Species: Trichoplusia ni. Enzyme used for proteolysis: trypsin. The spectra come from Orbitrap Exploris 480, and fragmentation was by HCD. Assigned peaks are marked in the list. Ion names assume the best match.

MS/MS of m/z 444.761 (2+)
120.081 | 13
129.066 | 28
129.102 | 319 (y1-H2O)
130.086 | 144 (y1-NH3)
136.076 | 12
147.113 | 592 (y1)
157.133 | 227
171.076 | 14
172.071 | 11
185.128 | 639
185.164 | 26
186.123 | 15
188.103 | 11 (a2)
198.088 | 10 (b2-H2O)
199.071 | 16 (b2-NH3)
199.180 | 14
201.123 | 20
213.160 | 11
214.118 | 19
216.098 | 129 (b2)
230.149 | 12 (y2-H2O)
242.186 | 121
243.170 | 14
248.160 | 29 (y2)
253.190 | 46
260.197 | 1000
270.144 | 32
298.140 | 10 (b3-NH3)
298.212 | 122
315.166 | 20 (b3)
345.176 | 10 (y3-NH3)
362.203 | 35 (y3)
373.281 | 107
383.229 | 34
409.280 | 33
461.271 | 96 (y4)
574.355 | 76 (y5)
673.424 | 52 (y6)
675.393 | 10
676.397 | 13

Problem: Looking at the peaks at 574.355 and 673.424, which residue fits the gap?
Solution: The residue mass of valine (V) is 99.068, which matches the gap of 99.069.

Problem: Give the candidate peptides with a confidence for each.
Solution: TNVIVNTK
Assignment confidence: very high, 99%

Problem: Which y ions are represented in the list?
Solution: y1, y2, y3, y4, y5 and y6.

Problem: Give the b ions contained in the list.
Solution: b2 and b3.

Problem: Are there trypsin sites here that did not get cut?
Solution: None.